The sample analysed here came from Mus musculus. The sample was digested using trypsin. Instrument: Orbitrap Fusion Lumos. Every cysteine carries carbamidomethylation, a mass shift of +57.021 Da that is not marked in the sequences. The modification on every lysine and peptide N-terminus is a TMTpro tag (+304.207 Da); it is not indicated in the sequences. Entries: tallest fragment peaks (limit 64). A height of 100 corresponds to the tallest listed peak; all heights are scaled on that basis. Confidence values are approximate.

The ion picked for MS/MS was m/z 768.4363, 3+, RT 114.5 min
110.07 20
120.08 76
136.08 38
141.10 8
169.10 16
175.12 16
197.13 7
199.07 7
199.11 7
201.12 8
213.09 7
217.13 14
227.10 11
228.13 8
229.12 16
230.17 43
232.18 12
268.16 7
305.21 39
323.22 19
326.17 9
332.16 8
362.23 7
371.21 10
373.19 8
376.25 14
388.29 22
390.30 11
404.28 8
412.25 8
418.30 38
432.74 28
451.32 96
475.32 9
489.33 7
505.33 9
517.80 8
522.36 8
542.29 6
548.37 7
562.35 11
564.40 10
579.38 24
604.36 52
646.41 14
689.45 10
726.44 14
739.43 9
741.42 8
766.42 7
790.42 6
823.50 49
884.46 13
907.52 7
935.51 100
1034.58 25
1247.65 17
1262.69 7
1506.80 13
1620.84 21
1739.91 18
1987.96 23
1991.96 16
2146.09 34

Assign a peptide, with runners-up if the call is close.
1. GLEYPAVVEFAPFQK	very high

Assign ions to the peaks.
451.32	y1 +K
579.38	y2 +Q
726.44	y3 +F
823.50	y4 +P
412.25	y4^2
362.23	b1 +G
475.32	b2 +L
604.36	b3 +E
935.51	b6 +YPA
1034.58	b7 +V
1262.69	b9 +VE
562.35	y2-NH3
907.52	a6
141.10	internal-PA-CO
169.10	internal-PA
201.12	internal-VE-CO
229.12	internal-VE
268.16	internal-PAV
373.19	internal-PFQ
120.08	Imm-F
136.08	Imm-Y
305.21	tag ion

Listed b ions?
b1, b2, b3, b6, b7 and b9.